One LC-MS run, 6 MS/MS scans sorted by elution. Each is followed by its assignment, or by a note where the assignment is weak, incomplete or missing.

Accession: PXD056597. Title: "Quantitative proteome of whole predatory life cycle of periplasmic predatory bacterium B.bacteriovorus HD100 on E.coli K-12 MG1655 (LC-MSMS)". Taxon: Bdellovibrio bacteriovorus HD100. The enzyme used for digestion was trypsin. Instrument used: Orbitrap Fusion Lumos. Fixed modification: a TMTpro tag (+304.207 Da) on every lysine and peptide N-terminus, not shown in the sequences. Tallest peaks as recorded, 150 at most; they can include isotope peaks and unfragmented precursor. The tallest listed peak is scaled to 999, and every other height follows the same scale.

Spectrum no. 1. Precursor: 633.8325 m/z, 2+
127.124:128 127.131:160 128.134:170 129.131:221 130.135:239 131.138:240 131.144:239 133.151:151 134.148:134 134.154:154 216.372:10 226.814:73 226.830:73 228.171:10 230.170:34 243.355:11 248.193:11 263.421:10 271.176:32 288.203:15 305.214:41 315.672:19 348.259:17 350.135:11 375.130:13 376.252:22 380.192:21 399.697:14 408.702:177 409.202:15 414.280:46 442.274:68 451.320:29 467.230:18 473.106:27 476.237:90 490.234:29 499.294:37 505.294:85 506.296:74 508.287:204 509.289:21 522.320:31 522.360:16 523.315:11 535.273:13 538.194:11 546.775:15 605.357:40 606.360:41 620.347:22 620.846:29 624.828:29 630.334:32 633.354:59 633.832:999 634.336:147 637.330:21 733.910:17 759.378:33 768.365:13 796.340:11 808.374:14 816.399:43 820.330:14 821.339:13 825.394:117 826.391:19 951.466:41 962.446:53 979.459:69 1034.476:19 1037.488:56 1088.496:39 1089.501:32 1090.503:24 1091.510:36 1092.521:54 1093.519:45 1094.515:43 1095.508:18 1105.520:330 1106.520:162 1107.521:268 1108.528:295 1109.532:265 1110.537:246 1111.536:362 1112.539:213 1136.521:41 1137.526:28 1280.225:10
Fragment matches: reporter ion 127.124; reporter ion 127.131; reporter ion 128.134; reporter ion 129.131; reporter ion 130.135; reporter ion 131.138; reporter ion 131.144; reporter ion 133.151; reporter ion 134.148; reporter ion 134.154; y2-NH3 271.176; y2 288.203; intact tag 305.214; int(EGY) 350.135; int(GMEG) 375.130; b4^2+ 380.192; b5-H2O^2+ 399.697; b5^2+ 408.702; b5^2+ 13C 409.202; a1 414.280; b1 442.274; b6^2+ 490.234; b2 499.294; y4 508.287; y4 13C 509.289; b7^2+ 546.775; prec-H2O^2+ 624.828; b3 630.334; prec^2+ 633.832; prec^2+ 13C 634.336; y5 637.330; b4 759.378; y6 768.365; b5 816.399; y7 825.394; y7 13C 826.391; a6 951.466; b6 979.459
ID: HGMEGYIR
Confidence in the match: near certain, 99%
Bond coverage: 7 of 7
From protein: Peptidase M48 domain-containing protein (Bd2068, Q6MLE4)

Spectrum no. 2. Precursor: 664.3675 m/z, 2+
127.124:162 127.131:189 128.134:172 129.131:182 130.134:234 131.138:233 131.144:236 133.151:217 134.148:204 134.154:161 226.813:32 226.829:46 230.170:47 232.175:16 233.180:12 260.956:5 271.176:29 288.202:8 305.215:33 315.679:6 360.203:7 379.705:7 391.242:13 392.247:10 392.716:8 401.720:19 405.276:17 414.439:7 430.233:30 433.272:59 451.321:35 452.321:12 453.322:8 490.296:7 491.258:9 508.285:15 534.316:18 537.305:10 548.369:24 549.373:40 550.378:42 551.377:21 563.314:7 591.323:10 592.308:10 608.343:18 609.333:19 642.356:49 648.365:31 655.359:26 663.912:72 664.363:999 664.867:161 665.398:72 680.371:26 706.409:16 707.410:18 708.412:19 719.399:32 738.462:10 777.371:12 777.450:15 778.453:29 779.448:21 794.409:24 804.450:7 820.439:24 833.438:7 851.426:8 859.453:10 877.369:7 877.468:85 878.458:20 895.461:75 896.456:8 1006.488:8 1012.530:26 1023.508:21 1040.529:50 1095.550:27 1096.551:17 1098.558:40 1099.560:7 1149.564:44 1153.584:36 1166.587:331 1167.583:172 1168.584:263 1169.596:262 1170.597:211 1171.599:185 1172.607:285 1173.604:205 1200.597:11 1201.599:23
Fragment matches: reporter ion 127.124; reporter ion 127.131; reporter ion 128.134; reporter ion 129.131; reporter ion 130.134; reporter ion 131.138; reporter ion 131.144; reporter ion 133.151; reporter ion 134.148; reporter ion 134.154; y2-NH3 271.176; y2 288.202; intact tag 305.215; a1 405.276; b1 433.272; y4-NH3 491.258; y4 508.285; b2 534.316; y5-H2O 591.323; y5-NH3 592.308; y5 609.333; b3 648.365; prec-H2O^2+ 655.359; prec^2+ 664.363; prec^2+ 13C 664.867; y6 680.371; b4 719.399; y7 794.409; b5 820.439; b6-H2O 859.453; b6 877.468; y8 895.461; a7 1012.530; b7-NH3 1023.508; b7 1040.529
ID: QTNATGYLR
Confidence in the match: near certain, 99%
Bond coverage: 7 of 8
From protein: Uncharacterized protein (Bd1580, Q6MMP6)

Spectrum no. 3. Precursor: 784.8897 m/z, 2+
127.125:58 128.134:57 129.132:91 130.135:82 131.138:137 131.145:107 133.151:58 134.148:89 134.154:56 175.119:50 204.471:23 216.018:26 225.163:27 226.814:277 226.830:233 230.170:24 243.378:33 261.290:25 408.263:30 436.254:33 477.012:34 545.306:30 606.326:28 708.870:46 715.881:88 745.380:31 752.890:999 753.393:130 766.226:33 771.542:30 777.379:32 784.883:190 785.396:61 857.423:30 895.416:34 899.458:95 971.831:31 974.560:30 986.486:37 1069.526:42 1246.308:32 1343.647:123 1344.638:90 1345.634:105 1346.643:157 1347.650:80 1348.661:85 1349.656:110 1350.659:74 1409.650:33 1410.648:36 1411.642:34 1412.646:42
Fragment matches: reporter ion 127.125; reporter ion 128.134; reporter ion 129.132; reporter ion 130.135; reporter ion 131.138; reporter ion 131.145; reporter ion 133.151; reporter ion 134.148; reporter ion 134.154; y1 175.119; a1 408.263; b1 436.254; y4 545.306; b3-CH4SO 606.326; prec-CH4SO^2+ 752.890; prec-CH4SO^2+ 13C 753.393; y7 899.458; y8 986.486; y9-CH4SO 1069.526
ID: MM[+15.9949]SPQEQLER
Confidence in the match: likely, 80%
Lower-ranked matches: M[+15.9949]MSPQEQLER (long shot, 10%)
From protein: Tyrosine--tRNA ligase (tyrS, Q6MNQ2)

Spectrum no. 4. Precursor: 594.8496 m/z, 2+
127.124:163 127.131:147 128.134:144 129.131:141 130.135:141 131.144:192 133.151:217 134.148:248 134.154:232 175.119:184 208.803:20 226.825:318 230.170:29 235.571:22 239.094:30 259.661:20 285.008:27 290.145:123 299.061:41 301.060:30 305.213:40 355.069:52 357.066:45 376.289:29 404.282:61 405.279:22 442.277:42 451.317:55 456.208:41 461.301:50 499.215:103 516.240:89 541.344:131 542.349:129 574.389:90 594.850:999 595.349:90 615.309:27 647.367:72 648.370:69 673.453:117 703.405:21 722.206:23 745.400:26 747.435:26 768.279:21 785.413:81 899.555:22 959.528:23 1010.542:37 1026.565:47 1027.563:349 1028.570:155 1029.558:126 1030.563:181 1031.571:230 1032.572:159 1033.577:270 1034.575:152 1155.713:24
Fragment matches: reporter ion 127.124; reporter ion 127.131; reporter ion 128.134; reporter ion 129.131; reporter ion 130.135; reporter ion 131.144; reporter ion 133.151; reporter ion 134.148; reporter ion 134.154; y1 175.119; y2 290.145; intact tag 305.213; a1 376.289; b1 404.282; b2 461.301; y4-NH3 499.215; y4 516.240; b3 574.389; prec^2+ 594.850; prec^2+ 13C 595.349; y5 615.309; b4 673.453; y7 785.413; b6 899.555
ID: VGLVPEDR
Confidence in the match: near certain, 99%
Bond coverage: 6 of 7
From protein: GTPase Der (engA, Q6MLR3)

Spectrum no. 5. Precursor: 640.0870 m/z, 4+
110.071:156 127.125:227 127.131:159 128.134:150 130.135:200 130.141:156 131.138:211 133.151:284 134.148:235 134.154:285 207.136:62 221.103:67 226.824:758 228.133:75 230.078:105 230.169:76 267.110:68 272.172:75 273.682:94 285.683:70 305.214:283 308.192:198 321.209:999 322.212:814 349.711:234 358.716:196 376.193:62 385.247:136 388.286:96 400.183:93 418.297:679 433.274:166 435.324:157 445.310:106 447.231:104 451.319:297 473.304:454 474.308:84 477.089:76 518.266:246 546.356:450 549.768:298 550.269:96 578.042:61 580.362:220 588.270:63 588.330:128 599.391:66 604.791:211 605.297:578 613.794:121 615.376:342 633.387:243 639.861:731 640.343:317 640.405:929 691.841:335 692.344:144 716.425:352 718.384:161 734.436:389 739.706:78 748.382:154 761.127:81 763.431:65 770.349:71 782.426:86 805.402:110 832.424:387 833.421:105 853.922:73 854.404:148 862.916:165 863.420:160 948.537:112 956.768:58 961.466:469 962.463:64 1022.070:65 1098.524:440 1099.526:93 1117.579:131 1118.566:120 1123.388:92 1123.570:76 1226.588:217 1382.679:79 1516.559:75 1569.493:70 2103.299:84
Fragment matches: Imm-H 110.071; reporter ion 127.125; reporter ion 127.131; reporter ion 128.134; reporter ion 130.135; reporter ion 130.141; reporter ion 131.138; reporter ion 133.151; reporter ion 134.148; reporter ion 134.154; int(NL) 228.133; int(DN) 230.078; int(HE) 267.110; intact tag 305.214; y3 376.193; int(DNLG) 400.183; b1 418.297; y4 447.231; y5 518.266; b2 546.356; y10^2+ 549.768; y10^2+ 13C 550.269; y6-NH3 588.270; y11-H2O^2+ 604.791; y6 605.297; y11^2+ 613.794; b3-H2O 615.376; b3 633.387; y13^2+ 691.841; y13^2+ 13C 692.344; b4-H2O 716.425; y7 718.384; b4 734.436; y14^2+ 748.382; y15^2+ 805.402; y8 832.424; y8 13C 833.421; y16-NH3^2+ 854.404; y16^2+ 862.916; y16^2+ 13C 863.420; b6 948.537; y9 961.466; y9 13C 962.463; y10 1098.524; y10 13C 1099.526; y11 1226.588; y13 1382.679
ID: LQSTVDNLGVQHENISAANSR
Confidence in the match: near certain, 99%
Bond coverage: 17 of 20

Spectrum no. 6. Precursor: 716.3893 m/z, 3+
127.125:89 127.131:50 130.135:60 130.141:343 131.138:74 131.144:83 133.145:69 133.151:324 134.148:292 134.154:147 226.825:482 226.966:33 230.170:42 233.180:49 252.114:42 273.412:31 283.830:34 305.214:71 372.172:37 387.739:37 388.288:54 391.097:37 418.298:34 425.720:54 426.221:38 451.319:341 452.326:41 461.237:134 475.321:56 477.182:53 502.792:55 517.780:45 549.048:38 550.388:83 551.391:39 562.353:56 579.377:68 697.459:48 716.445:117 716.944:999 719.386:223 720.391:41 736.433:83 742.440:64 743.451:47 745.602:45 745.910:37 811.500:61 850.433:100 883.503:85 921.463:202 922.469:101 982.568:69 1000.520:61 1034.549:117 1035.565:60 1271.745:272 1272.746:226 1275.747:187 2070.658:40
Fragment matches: reporter ion 127.125; reporter ion 127.131; reporter ion 130.135; reporter ion 130.141; reporter ion 131.138; reporter ion 131.144; reporter ion 133.145; reporter ion 133.151; reporter ion 134.148; reporter ion 134.154; intact tag 305.214; y1 451.319; y1 13C 452.326; y2-NH3 562.353; y2 579.377; b4 719.386; b4 13C 720.391; y3 742.440; b5 850.433; b6 921.463; b6 13C 922.469; y5 1000.520; b7 1034.549
ID: EDLGMALIEEYQK
Confidence in the match: near certain, 99%
Bond coverage: 8 of 12
From protein: Transcriptional regulator, TetR family (Bd2071, Q6MLE1)
Probable co-eluting peptide: GLFNFVK (2+, m/z 716.94): b2 475.321; y2 550.388; y3 697.459; b4 736.433; y4 811.500; b5 883.503; b6 982.568